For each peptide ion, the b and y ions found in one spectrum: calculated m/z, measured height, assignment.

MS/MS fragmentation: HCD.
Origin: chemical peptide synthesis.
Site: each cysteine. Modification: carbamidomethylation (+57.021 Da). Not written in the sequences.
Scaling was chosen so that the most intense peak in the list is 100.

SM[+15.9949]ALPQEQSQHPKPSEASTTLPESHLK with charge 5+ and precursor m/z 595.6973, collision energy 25
m_z = 147.113; height = 3; assignment = y1
m_z = 235.075; height = 20; assignment = b2
m_z = 260.197; height = 1; assignment = y2
m_z = 306.112; height = 37; assignment = b3
m_z = 355.695; height = 88; assignment = y6^2
m_z = 397.256; height = 1; assignment = y3
m_z = 412.237; height = 4; assignment = y7^2
m_z = 419.196; height = 29; assignment = b4
m_z = 462.761; height = 1; assignment = y8^2
m_z = 484.288; height = 5; assignment = y4
m_z = 516.249; height = 3; assignment = b5
m_z = 613.330; height = 7; assignment = y5
m_z = 627.283; height = 1; assignment = b11^2
m_z = 644.307; height = 2; assignment = b6
m_z = 650.639; height = 3; assignment = b18^3
m_z = 684.321; height = 4; assignment = b19^3
m_z = 692.024; height = 3; assignment = y19^3
m_z = 710.383; height = 100; assignment = y6
m_z = 718.004; height = 4; assignment = b20^3
m_z = 734.710; height = 5; assignment = y20^3
m_z = 748.883; height = 2; assignment = y14^2
m_z = 777.724; height = 4; assignment = y21^3
m_z = 823.467; height = 3; assignment = y7
m_z = 852.761; height = 6; assignment = y23^3
m_z = 861.457; height = 1; assignment = y16^2
m_z = 1025.979; height = 1; assignment = b19^2
m_z = 1076.502; height = 2; assignment = b20^2

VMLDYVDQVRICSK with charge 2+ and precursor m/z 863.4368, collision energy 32
m_z = 147.113; height = 10; assignment = y1
m_z = 231.116; height = 84; assignment = b2
m_z = 234.145; height = 15; assignment = y2
m_z = 344.200; height = 8; assignment = b3
m_z = 394.175; height = 16; assignment = y3
m_z = 459.227; height = 26; assignment = b4
m_z = 507.260; height = 8; assignment = y4
m_z = 552.795; height = 7; assignment = y9^2
m_z = 622.291; height = 13; assignment = b5
m_z = 634.327; height = 25; assignment = y10^2
m_z = 663.361; height = 40; assignment = y5
m_z = 691.840; height = 22; assignment = y11^2
m_z = 748.382; height = 38; assignment = y12^2
m_z = 762.429; height = 20; assignment = y6
m_z = 813.903; height = 19; assignment = y13^2
m_z = 836.386; height = 8; assignment = b7
m_z = 890.488; height = 54; assignment = y7
m_z = 1005.515; height = 100; assignment = y8
m_z = 1104.583; height = 66; assignment = y9
m_z = 1219.614; height = 7; assignment = b10
m_z = 1267.646; height = 54; assignment = y10
m_z = 1382.673; height = 53; assignment = y11
m_z = 1495.757; height = 46; assignment = y12

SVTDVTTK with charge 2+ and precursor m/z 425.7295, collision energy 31
m_z = 147.113; height = 19; assignment = y1
m_z = 187.108; height = 27; assignment = b2
m_z = 248.160; height = 24; assignment = y2
m_z = 288.155; height = 3; assignment = b3
m_z = 332.679; height = 1; assignment = y6^2
m_z = 349.208; height = 31; assignment = y3
m_z = 448.277; height = 24; assignment = y4
m_z = 563.304; height = 14; assignment = y5
m_z = 664.351; height = 100; assignment = y6
m_z = 763.420; height = 1; assignment = y7

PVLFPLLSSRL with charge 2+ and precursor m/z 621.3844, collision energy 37
m_z = 197.128; height = 89; assignment = b2
m_z = 288.203; height = 1; assignment = y2
m_z = 310.213; height = 44; assignment = b3
m_z = 375.235; height = 2; assignment = y3
m_z = 393.248; height = 6; assignment = y7^2
m_z = 457.281; height = 5; assignment = b4
m_z = 462.267; height = 7; assignment = y4
m_z = 466.782; height = 1; assignment = y8^2
m_z = 554.334; height = 1; assignment = b5
m_z = 575.351; height = 11; assignment = y5
m_z = 688.435; height = 8; assignment = y6
m_z = 785.488; height = 100; assignment = y7
m_z = 932.556; height = 41; assignment = y8
m_z = 1045.641; height = 37; assignment = y9
m_z = 1144.709; height = 6; assignment = y10

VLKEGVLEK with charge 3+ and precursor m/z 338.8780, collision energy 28
m_z = 147.113; height = 35; assignment = y1
m_z = 195.123; height = 2; assignment = y3^2
m_z = 213.160; height = 5; assignment = b2
m_z = 276.155; height = 26; assignment = y2
m_z = 389.239; height = 37; assignment = y3
m_z = 401.737; height = 52; assignment = y7^2
m_z = 458.279; height = 27; assignment = y8^2
m_z = 470.297; height = 2; assignment = b4
m_z = 488.308; height = 4; assignment = y4
m_z = 527.319; height = 15; assignment = b5
m_z = 545.329; height = 32; assignment = y5
m_z = 626.387; height = 3; assignment = b6
m_z = 674.372; height = 100; assignment = y6
m_z = 802.467; height = 25; assignment = y7

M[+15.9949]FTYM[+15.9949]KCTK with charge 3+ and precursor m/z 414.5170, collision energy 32
m_z = 147.113; height = 87; assignment = y1
m_z = 248.160; height = 33; assignment = y2
m_z = 268.647; height = 8; assignment = y4^2
m_z = 295.111; height = 9; assignment = b2
m_z = 342.164; height = 22; assignment = y5^2
m_z = 408.191; height = 100; assignment = y3
m_z = 423.696; height = 40; assignment = y6^2
m_z = 474.220; height = 32; assignment = y7^2
m_z = 536.286; height = 62; assignment = y4
m_z = 547.754; height = 12; assignment = y8^2
m_z = 683.321; height = 29; assignment = y5
m_z = 846.385; height = 13; assignment = y6

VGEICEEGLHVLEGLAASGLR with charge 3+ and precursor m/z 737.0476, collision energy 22
m_z = 157.097; height = 13; assignment = b2
m_z = 175.119; height = 15; assignment = y1
m_z = 286.140; height = 36; assignment = b3
m_z = 345.224; height = 26; assignment = y3
m_z = 399.224; height = 25; assignment = b4
m_z = 432.257; height = 25; assignment = y4
m_z = 503.294; height = 39; assignment = y5
m_z = 562.756; height = 12; assignment = b10^2
m_z = 574.331; height = 44; assignment = y6
m_z = 611.849; height = 11; assignment = y12^2
m_z = 612.290; height = 35; assignment = b11^2
m_z = 668.832; height = 26; assignment = b12^2
m_z = 733.353; height = 61; assignment = b13^2
m_z = 744.436; height = 43; assignment = y8
m_z = 761.423; height = 16; assignment = y15^2
m_z = 761.864; height = 27; assignment = b14^2
m_z = 818.406; height = 32; assignment = b15^2
m_z = 825.944; height = 29; assignment = y16^2
m_z = 853.925; height = 38; assignment = b16^2
m_z = 873.479; height = 28; assignment = y9
m_z = 889.443; height = 20; assignment = b17^2
m_z = 905.959; height = 100; assignment = y17^2
m_z = 932.959; height = 21; assignment = b18^2
m_z = 962.501; height = 47; assignment = y18^2
m_z = 1055.533; height = 19; assignment = y20^2

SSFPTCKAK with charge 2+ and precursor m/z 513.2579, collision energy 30
m_z = 147.113; height = 7; assignment = y1
m_z = 175.071; height = 10; assignment = b2
m_z = 218.150; height = 2; assignment = y2
m_z = 304.165; height = 1; assignment = y5^2
m_z = 322.140; height = 2; assignment = b3
m_z = 346.245; height = 2; assignment = y3
m_z = 352.692; height = 38; assignment = y6^2
m_z = 426.226; height = 32; assignment = y7^2
m_z = 469.742; height = 4; assignment = y8^2
m_z = 506.276; height = 5; assignment = y4
m_z = 607.323; height = 11; assignment = y5
m_z = 704.376; height = 100; assignment = y6
m_z = 851.444; height = 14; assignment = y7
m_z = 879.403; height = 2; assignment = b8
m_z = 938.476; height = 1; assignment = y8

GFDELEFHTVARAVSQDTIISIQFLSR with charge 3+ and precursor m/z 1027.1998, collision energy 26
m_z = 175.119; height = 26; assignment = y1
m_z = 205.097; height = 13; assignment = b2
m_z = 262.151; height = 14; assignment = y2
m_z = 320.124; height = 21; assignment = b3
m_z = 449.167; height = 27; assignment = b4
m_z = 522.303; height = 18; assignment = y4
m_z = 562.251; height = 15; assignment = b5
m_z = 650.362; height = 18; assignment = y5
m_z = 691.293; height = 17; assignment = b6
m_z = 701.841; height = 15; assignment = b12^2
m_z = 737.360; height = 26; assignment = b13^2
m_z = 763.446; height = 17; assignment = y6
m_z = 786.894; height = 59; assignment = b14^2
m_z = 830.410; height = 11; assignment = b15^2
m_z = 850.478; height = 62; assignment = y7
m_z = 894.439; height = 19; assignment = b16^2
m_z = 917.513; height = 9; assignment = y16^2
m_z = 951.953; height = 45; assignment = b17^2
m_z = 953.031; height = 35; assignment = y17^2
m_z = 963.562; height = 78; assignment = y8
m_z = 975.421; height = 22; assignment = b8
m_z = 1002.477; height = 42; assignment = b18^2
m_z = 1002.565; height = 16; assignment = y18^2
m_z = 1053.089; height = 68; assignment = y19^2
m_z = 1059.019; height = 43; assignment = b19^2
m_z = 1076.646; height = 20; assignment = y9
m_z = 1115.561; height = 31; assignment = b20^2
m_z = 1121.619; height = 100; assignment = y20^2
m_z = 1159.077; height = 14; assignment = b21^2
m_z = 1177.694; height = 32; assignment = y10
m_z = 1195.153; height = 75; assignment = y21^2
m_z = 1215.619; height = 9; assignment = b22^2
m_z = 1246.574; height = 9; assignment = b11
m_z = 1259.674; height = 65; assignment = y22^2
m_z = 1279.648; height = 16; assignment = b23^2
m_z = 1292.721; height = 20; assignment = y11
m_z = 1316.216; height = 10; assignment = y23^2
m_z = 1507.812; height = 20; assignment = y13
m_z = 1606.880; height = 8; assignment = y14

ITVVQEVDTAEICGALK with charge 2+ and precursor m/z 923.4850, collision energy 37
m_z = 147.113; height = 16; assignment = y1
m_z = 215.139; height = 62; assignment = b2
m_z = 260.197; height = 22; assignment = y2
m_z = 314.207; height = 22; assignment = b3
m_z = 331.234; height = 11; assignment = y3
m_z = 388.255; height = 51; assignment = y4
m_z = 413.276; height = 12; assignment = b4
m_z = 541.334; height = 3; assignment = b5
m_z = 548.286; height = 100; assignment = y5
m_z = 661.370; height = 58; assignment = y6
m_z = 670.377; height = 5; assignment = b6
m_z = 790.413; height = 28; assignment = y7
m_z = 861.450; height = 27; assignment = y8
m_z = 962.498; height = 37; assignment = y9
m_z = 1077.525; height = 44; assignment = y10
m_z = 1176.593; height = 30; assignment = y11
m_z = 1305.635; height = 24; assignment = y12
m_z = 1433.694; height = 8; assignment = y13
m_z = 1532.762; height = 6; assignment = y14

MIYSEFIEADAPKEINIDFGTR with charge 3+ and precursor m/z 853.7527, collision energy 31
m_z = 175.119; height = 6; assignment = y1
m_z = 245.132; height = 74; assignment = b2
m_z = 276.167; height = 1; assignment = y2
m_z = 333.188; height = 6; assignment = y3
m_z = 408.195; height = 10; assignment = b3
m_z = 480.257; height = 56; assignment = y4
m_z = 495.227; height = 3; assignment = b4
m_z = 595.283; height = 17; assignment = y5
m_z = 596.820; height = 2; assignment = y10^2
m_z = 624.270; height = 1; assignment = b5
m_z = 645.346; height = 23; assignment = y11^2
m_z = 680.865; height = 17; assignment = y12^2
m_z = 708.367; height = 6; assignment = y6
m_z = 738.378; height = 10; assignment = y13^2
m_z = 771.338; height = 2; assignment = b6
m_z = 773.897; height = 19; assignment = y14^2
m_z = 822.410; height = 21; assignment = y7
m_z = 838.418; height = 43; assignment = y15^2
m_z = 894.960; height = 34; assignment = y16^2
m_z = 935.495; height = 17; assignment = y8
m_z = 968.494; height = 46; assignment = y17^2
m_z = 1033.016; height = 26; assignment = y18^2
m_z = 1064.537; height = 14; assignment = y9
m_z = 1076.531; height = 58; assignment = y19^2
m_z = 1158.063; height = 100; assignment = y20^2
m_z = 1192.632; height = 6; assignment = y10
m_z = 1214.605; height = 8; assignment = y21^2
m_z = 1289.685; height = 55; assignment = y11
m_z = 1360.722; height = 19; assignment = y12
m_z = 1475.749; height = 14; assignment = y13
m_z = 1546.786; height = 12; assignment = y14
m_z = 1675.829; height = 10; assignment = y15
m_z = 1788.913; height = 2; assignment = y16

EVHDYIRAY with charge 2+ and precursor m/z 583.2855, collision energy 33
m_z = 182.081; height = 3; assignment = y1
m_z = 229.118; height = 1; assignment = b2
m_z = 253.118; height = 2; assignment = y2
m_z = 366.177; height = 10; assignment = b3
m_z = 409.219; height = 8; assignment = y3
m_z = 457.230; height = 2; assignment = b7^2
m_z = 469.230; height = 100; assignment = y7^2
m_z = 481.204; height = 3; assignment = b4
m_z = 492.749; height = 6; assignment = b8^2
m_z = 518.764; height = 6; assignment = y8^2
m_z = 522.303; height = 11; assignment = y4
m_z = 644.267; height = 1; assignment = b5
m_z = 685.367; height = 30; assignment = y5
m_z = 757.352; height = 1; assignment = b6
m_z = 800.394; height = 51; assignment = y6
m_z = 913.453; height = 1; assignment = b7
m_z = 937.453; height = 14; assignment = y7
m_z = 984.490; height = 1; assignment = b8
m_z = 1036.521; height = 1; assignment = y8

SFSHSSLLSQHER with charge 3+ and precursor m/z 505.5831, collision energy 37
m_z = 175.119; height = 38; assignment = y1
m_z = 221.114; height = 16; assignment = y3^2
m_z = 235.108; height = 14; assignment = b2
m_z = 304.162; height = 24; assignment = y2
m_z = 317.135; height = 1; assignment = b6^2
m_z = 322.140; height = 1; assignment = b3
m_z = 328.659; height = 11; assignment = y5^2
m_z = 385.201; height = 6; assignment = y6^2
m_z = 441.220; height = 50; assignment = y3
m_z = 441.743; height = 2; assignment = y7^2
m_z = 459.199; height = 10; assignment = b4
m_z = 485.259; height = 3; assignment = y8^2
m_z = 528.775; height = 6; assignment = y9^2
m_z = 546.231; height = 9; assignment = b5
m_z = 569.279; height = 29; assignment = y4
m_z = 597.305; height = 3; assignment = y10^2
m_z = 633.263; height = 17; assignment = b6
m_z = 640.821; height = 3; assignment = y11^2
m_z = 656.311; height = 100; assignment = y5
m_z = 746.347; height = 15; assignment = b7
m_z = 769.395; height = 31; assignment = y6
m_z = 859.431; height = 3; assignment = b8
m_z = 882.479; height = 10; assignment = y7
m_z = 969.511; height = 18; assignment = y8
m_z = 1056.543; height = 30; assignment = y9